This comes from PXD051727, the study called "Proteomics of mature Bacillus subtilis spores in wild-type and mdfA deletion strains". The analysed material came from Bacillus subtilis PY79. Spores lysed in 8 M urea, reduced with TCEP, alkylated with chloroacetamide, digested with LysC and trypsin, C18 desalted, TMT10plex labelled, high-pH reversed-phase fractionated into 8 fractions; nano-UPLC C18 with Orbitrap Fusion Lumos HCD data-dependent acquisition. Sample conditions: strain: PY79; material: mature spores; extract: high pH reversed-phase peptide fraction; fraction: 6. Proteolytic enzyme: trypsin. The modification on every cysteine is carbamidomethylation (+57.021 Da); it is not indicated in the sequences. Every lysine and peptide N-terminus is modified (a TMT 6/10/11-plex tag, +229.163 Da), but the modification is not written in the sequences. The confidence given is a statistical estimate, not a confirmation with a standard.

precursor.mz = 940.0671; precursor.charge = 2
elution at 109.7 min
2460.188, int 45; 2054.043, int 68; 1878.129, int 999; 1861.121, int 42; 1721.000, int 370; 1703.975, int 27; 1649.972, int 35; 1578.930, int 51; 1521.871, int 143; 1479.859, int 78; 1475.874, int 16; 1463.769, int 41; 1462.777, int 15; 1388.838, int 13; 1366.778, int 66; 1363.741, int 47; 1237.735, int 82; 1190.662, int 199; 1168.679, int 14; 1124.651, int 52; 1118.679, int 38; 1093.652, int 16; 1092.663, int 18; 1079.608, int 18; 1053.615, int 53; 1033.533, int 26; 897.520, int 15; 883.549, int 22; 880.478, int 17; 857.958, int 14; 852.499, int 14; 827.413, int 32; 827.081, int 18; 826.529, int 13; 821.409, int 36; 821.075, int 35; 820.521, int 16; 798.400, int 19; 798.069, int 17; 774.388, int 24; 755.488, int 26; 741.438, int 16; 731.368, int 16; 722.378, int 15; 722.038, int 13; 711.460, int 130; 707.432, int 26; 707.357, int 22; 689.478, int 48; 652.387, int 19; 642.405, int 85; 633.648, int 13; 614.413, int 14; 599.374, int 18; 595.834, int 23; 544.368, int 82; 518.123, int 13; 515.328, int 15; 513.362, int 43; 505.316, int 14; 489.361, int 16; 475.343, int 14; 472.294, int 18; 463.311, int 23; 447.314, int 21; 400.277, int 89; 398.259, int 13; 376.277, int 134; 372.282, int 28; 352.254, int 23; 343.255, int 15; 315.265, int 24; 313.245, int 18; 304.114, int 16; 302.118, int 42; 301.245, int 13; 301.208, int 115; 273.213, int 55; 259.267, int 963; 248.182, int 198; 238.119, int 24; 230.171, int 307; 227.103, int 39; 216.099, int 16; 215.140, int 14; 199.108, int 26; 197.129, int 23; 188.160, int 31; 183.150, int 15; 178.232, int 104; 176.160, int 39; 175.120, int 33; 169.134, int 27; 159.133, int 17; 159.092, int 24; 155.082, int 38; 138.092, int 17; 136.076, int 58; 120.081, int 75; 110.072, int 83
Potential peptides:
  AVLELAGVADILSK, carrying a sodium ion in place of a proton (+21.982 Da) at an undetermined site (highly likely, 90%)
Protein: Small ribosomal subunit protein uS5 (rpsE, P21467); Taxon: Bacillus subtilis; Precursor neutral mass: 1878.120 Da
Annotated peaks: [(230.171, "intact tag"), (273.213, "a1"), (301.208, "b1"), (372.282, "a2"), (376.277, "y1"), (400.277, "b2"), (463.311, "y2"), (513.362, "b3"), (614.413, "a4"), (642.405, "b4"), (689.478, "y4"), (755.488, "b5"), (826.529, "b6"), (883.549, "b7"), (897.520, "y6"), (1053.615, "y8"), (1124.651, "y9"), (1190.662, "b10"), (1237.735, "y10"), (1366.778, "y11"), (1479.859, "y12"), (1578.930, "y13")]